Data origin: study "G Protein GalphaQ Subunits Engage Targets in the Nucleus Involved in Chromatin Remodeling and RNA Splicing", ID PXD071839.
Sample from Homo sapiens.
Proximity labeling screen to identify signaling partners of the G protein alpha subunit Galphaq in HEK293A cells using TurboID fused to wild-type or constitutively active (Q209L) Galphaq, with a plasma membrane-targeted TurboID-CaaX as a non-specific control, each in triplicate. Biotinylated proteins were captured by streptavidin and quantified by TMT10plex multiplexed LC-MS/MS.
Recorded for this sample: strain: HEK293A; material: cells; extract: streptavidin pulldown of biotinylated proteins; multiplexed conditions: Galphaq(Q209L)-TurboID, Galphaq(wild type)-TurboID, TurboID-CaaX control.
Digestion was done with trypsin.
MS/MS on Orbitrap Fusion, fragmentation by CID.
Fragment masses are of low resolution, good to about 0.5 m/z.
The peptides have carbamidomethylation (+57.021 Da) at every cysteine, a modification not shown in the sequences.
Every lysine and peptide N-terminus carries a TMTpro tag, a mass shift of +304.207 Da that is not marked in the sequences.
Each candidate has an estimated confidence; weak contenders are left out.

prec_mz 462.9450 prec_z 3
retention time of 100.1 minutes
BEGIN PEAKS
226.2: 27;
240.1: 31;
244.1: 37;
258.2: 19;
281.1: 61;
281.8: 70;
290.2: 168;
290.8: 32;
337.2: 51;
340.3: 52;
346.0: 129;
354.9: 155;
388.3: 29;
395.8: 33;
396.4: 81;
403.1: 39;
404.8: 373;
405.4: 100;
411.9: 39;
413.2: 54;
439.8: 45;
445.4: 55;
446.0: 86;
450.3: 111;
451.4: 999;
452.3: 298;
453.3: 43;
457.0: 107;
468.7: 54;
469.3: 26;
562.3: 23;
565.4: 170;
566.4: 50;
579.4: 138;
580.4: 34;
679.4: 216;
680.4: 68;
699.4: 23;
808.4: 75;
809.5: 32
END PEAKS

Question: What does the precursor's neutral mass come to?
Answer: The expression (m/z − 1.00728) × 3 evaluates to 1385.813 Da.

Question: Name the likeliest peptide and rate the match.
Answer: FIAANDK (0.98)

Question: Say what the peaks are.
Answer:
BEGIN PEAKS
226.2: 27 y_1²⁺;
240.1: 31 unknown;
244.1: 37 unknown;
258.2: 19 unknown;
281.1: 61 unknown;
281.8: 70 unknown;
290.2: 168 unknown;
290.8: 32 unknown;
337.2: 51 unknown;
340.3: 52 unknown;
346.0: 129 unknown;
354.9: 155 unknown;
388.3: 29 unknown;
395.8: 33 unknown;
396.4: 81 unknown;
403.1: 39 unknown;
404.8: 373 unknown;
405.4: 100 unknown;
411.9: 39 unknown;
413.2: 54 unknown;
439.8: 45 unknown;
445.4: 55 unknown;
446.0: 86 unknown;
450.3: 111 unknown;
451.4: 999 y_1;
452.3: 298 unknown;
453.3: 43 unknown;
457.0: 107 prec-H2O³⁺;
468.7: 54 unknown;
469.3: 26 unknown;
562.3: 23 unknown;
565.4: 170 b_2;
566.4: 50 unknown;
579.4: 138 unknown;
580.4: 34 unknown;
679.4: 216 a_4;
680.4: 68 unknown;
699.4: 23 unknown;
808.4: 75 unknown;
809.5: 32 unknown
END PEAKS

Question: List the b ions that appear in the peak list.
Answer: b2.

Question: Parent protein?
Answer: Calcium-activated potassium channel subunit alpha-1 (KCNMA1, Q12791), residues 233 to 239.